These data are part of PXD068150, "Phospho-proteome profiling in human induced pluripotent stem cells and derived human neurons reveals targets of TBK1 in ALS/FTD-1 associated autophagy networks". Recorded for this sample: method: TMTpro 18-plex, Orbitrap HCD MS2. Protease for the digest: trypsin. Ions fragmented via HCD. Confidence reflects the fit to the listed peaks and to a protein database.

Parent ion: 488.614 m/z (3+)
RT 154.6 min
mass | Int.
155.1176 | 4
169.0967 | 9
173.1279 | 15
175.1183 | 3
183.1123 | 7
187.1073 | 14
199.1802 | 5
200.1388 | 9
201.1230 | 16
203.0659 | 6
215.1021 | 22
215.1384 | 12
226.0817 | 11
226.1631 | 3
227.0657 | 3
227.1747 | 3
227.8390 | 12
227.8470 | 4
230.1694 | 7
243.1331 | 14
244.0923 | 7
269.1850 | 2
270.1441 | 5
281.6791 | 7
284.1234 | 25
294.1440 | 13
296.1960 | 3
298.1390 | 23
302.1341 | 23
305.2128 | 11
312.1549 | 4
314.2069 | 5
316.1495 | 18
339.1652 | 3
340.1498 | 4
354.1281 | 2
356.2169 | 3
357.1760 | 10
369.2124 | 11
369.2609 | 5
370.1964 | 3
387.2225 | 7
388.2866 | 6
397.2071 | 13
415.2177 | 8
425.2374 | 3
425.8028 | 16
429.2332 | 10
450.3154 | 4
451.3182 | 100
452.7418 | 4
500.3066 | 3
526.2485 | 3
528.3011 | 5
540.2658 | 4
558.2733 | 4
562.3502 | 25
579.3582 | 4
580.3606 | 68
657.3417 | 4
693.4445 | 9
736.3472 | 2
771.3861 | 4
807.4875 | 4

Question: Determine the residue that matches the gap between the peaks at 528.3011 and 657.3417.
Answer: The spacing comes out at 129.0406. That corresponds to glutamate (E), residue mass 129.0426.

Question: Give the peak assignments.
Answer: 451.3182 -> y1; 580.3606 -> y2; 562.3502 -> y2-H2O; 284.1234 -> b3-H2O; 298.1390 -> int DSL-H2O; 302.1341 -> b3; 215.1021 -> b2; 316.1495 -> int DSL; 201.1230 -> int SL; 173.1279 -> int SL-CO; 243.1331 -> int LE; 187.1073 -> a2; 397.2071 -> b4-H2O; 215.1384 -> int LE-CO; 305.2128 -> tag ion; 226.0817 -> int EN-H2O; 357.1760 -> int LEN; 429.2332 -> int DSLL; 693.4445 -> y3; 415.2177 -> b4; 183.1123 -> int SL-H2O; 281.6791 -> y2-H2O²⁺; 387.2225 -> a4; 244.0923 -> int EN; 203.0659 -> int DS; 528.3011 -> b5; 314.2069 -> int SLL; 199.1802 -> int LL-CO; 807.4875 -> y4; 771.3861 -> b7; 657.3417 -> b6; 339.1652 -> int LEN-H2O; 500.3066 -> a5; 226.1631 -> y1²⁺; 296.1960 -> int SLL-H2O; 227.1747 -> int LL; 356.2169 -> int LLE

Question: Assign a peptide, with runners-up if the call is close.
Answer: VDSLLENLEK(+304.21)
ID confidence: 99%
Other possibilities: none

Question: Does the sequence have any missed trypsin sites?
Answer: No, none.

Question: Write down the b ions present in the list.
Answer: b2, b3, b4, b5, b6 and b7.

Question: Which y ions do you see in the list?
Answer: y1, y2, y3 and y4.